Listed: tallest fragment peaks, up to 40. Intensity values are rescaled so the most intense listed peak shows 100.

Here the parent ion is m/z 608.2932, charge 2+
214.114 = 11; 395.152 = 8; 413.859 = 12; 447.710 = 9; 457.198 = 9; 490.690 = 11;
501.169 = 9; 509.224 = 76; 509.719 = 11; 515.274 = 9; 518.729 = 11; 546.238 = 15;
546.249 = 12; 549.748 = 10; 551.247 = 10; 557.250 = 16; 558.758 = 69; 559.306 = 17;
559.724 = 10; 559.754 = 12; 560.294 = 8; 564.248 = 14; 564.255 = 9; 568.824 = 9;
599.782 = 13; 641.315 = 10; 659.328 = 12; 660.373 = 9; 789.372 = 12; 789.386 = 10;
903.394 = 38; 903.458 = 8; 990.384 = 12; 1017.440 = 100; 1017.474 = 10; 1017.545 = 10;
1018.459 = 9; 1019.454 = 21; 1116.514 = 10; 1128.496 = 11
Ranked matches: {"VVNDELY[Phospho]RK": "99%"}
Mods: phosphorylation on Y7
Theoretical neutral mass: 1214.5697 Da
Source protein: Type II inositol 1,4,5-trisphosphate 5-phosphatase (INPP5B, P32019)
Location: 642-650
Protein's organism: Homo sapiens
Residues whose order the peaks leave open: D4-E5, Y7-K9
Fragment matches: 509.224 (y(7)^2), 546.249 (y(3)), 549.748 (y(8)-H2O^2), 557.250 (b(5)), 558.758 (y(8)^2), 559.306 (precursor-H3PO4^2), 599.782 (precursor-NH3^2), 641.315 (y(4)-H2O), 659.328 (y(4)), 903.394 (y(6)), 1017.440 (y(7)), 1116.514 (y(8))

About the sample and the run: The sample was obtained from Homo sapiens. The sample: strain: HEK293T; material: cell lysate; extract: TiO2 phosphopeptide enrichment. The proteins underwent trypsin digestion.